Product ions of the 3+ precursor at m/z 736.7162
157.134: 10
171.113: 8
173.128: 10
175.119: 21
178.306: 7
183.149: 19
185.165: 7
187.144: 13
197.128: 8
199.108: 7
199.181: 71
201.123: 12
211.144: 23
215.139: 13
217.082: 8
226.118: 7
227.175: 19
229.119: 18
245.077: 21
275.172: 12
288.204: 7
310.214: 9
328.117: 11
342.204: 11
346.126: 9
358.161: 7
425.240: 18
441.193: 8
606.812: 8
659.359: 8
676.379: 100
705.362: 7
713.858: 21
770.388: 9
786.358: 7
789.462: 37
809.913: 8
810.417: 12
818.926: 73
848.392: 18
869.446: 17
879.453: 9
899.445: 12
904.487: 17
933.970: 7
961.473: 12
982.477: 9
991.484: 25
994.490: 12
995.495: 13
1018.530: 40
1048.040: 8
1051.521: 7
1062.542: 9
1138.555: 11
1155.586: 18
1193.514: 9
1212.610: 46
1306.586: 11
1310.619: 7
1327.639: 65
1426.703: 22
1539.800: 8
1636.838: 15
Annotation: no assignments
Proposed peptide: unassigned
Measured neutral mass: 2207.127 Da

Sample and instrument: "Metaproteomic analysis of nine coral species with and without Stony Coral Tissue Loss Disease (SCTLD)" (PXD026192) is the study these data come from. Experimental condition: organism: Pseudodiploria clivosa; material: coral nubbin (tissue with skeleton). Digestion protease: trypsin. The mass spectrometer used for acquisition was Orbitrap Fusion Lumos.